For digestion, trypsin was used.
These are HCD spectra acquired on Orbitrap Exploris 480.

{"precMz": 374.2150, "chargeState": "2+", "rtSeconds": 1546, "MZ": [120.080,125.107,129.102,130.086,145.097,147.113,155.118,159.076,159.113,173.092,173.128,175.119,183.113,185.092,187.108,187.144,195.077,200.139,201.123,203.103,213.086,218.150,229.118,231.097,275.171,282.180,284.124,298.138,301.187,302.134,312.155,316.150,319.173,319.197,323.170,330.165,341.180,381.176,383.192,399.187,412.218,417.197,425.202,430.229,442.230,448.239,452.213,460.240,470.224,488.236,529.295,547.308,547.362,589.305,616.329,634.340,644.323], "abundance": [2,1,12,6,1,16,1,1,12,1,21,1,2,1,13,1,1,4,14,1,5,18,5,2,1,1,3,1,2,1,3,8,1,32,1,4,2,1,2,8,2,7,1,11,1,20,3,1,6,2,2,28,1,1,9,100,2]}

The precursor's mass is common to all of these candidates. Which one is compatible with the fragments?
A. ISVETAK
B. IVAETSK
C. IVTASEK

Best fit: A
Matched b and y fragment ions: 7 for A, 2 for B and 2 for C.

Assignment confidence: 0.99
What each peak is: 129.102 [y1-H2O]; 130.086 [y1-NH3]; 145.097 [internal-TA-CO]; 147.113 [y1]; 159.113 [internal-SV-CO]; 173.092 [internal-TA]; 173.128 [a2]; 183.113 [b2-H2O]; 187.108 [internal-SV]; 200.139 [y2-H2O]; 201.123 [b2]; 203.103 [internal-ET-CO]; 213.086 [internal-ET-H2O]; 218.150 [y2]; 229.118 [internal-VE]; 231.097 [internal-ET]; 282.180 [b3-H2O]; 284.124 [internal-ETA-H2O]; 298.138 [internal-SVE-H2O]; 301.187 [y3-H2O]; 302.134 [internal-ETA]; 312.155 [internal-VET-H2O]; 316.150 [internal-SVE]; 319.197 [y3]; 330.165 [internal-VET]; 417.197 [internal-SVET]; 430.229 [y4-H2O]; 448.239 [y4]; 529.295 [y5-H2O]; 547.308 [y5]; 616.329 [y6-H2O]; 634.340 [y6]